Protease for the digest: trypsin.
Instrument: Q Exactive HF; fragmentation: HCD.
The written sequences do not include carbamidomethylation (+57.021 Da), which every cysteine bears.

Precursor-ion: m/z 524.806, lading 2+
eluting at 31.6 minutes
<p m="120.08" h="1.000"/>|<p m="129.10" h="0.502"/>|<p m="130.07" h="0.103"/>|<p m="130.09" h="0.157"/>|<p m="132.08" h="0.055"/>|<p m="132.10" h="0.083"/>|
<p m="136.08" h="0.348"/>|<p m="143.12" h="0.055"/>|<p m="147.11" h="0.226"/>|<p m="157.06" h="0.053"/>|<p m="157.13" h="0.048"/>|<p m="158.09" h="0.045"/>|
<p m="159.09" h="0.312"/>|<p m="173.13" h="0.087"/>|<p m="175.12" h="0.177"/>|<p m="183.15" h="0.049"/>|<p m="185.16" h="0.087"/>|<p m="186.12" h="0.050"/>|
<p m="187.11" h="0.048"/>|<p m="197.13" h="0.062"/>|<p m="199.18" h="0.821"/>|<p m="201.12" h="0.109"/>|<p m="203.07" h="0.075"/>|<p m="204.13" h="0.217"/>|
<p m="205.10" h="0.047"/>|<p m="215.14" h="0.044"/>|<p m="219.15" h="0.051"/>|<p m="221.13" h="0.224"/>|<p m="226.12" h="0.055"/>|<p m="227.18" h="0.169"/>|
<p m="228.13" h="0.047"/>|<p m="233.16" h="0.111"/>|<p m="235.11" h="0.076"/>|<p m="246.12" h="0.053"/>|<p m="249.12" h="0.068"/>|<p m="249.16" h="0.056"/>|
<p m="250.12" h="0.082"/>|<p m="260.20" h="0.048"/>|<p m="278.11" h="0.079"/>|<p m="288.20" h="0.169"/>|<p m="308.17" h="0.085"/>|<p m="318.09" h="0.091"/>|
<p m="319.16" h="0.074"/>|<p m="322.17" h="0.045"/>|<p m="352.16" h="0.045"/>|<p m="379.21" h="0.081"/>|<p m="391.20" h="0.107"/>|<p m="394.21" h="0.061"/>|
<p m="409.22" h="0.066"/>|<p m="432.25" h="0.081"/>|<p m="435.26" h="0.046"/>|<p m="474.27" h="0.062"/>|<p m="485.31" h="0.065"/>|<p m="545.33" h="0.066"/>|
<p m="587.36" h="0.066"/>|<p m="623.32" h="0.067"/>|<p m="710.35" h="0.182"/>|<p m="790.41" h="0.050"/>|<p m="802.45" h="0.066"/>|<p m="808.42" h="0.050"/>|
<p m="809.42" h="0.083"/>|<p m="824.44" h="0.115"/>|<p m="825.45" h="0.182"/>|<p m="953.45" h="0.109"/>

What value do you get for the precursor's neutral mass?
Result 1047.597 Da; calc: (m/z − 1.00728) × 2.

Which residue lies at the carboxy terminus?
Lysine, K.

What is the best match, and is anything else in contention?
LINYLLDGK, very high

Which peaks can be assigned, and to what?
y1-H2O (129.10), y1-NH3 (130.09), imm. Y (136.08), y1 (147.11), y2-H2O (186.12), y2-NH3 (187.11), a2 (199.18), y2 (204.13), b2 (227.18), y3 (319.16), INY internal (391.20), y4 (432.25), y5 (545.33)

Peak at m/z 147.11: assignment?
The signal at m/z 147.11 corresponds to y1, namely the last residue (K), charge 1+.

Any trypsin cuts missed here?
Missed sites: 0.